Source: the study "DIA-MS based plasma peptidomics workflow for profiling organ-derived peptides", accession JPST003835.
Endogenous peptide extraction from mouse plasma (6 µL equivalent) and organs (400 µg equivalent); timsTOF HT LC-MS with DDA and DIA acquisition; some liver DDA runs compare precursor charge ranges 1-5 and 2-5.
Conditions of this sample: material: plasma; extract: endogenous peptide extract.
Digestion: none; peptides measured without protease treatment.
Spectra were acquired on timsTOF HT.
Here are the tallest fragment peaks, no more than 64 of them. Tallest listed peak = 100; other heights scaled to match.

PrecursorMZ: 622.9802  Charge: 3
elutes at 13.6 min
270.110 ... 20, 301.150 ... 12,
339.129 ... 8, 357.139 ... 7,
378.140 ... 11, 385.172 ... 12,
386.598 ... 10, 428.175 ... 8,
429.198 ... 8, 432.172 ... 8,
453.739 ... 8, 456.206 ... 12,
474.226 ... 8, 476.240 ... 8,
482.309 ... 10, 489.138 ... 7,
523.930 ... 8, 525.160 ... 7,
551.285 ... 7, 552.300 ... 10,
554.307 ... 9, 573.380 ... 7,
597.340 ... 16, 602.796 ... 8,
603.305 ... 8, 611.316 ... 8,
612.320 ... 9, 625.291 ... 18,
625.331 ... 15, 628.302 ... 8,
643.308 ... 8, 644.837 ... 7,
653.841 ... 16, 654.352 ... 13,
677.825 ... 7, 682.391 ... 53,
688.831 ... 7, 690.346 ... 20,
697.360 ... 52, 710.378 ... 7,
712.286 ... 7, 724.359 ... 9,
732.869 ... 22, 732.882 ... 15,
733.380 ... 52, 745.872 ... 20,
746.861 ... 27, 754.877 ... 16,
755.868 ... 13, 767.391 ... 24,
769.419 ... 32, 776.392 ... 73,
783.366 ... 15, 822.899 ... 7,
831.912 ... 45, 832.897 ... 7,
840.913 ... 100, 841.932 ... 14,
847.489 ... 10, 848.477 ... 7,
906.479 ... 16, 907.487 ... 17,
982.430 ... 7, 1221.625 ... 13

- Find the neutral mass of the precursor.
  The m/z less the proton mass (1.00728), all multiplied by 3, is 1865.919 Da.

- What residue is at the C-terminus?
  Glycine, written G.

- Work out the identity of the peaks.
  301.150 [y3] | 682.391 [y7] | 769.419 [y8] | 906.479 [y9] | 453.739 [y9++] | 625.331 [y12++] | 653.841 [y13++] | 697.360 [y14++] | 732.882 [y15++] | 776.392 [y16++] | 840.913 [y17++] | 552.300 [y11-NH3++] | 644.837 [y13-H2O++] | 724.359 [y15-NH3++] | 767.391 [y16-H2O++] | 831.912 [y17-H2O++] | 385.172 [b4-H2O] | 456.206 [b5-H2O] | 746.861 [b15-NH3++] | 907.487 [y9 M+1]

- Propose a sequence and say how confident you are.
  #1 SVESASGETLHSPKVGQPG | almost certain

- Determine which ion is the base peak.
  The peak at m/z 840.913 comes from y17++, that is, the last 17 residues (ESASGETLHSPKVGQPG), charge 2+.

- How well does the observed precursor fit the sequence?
  Calculated m/z 622.9779 implies an error of +3.7 ppm.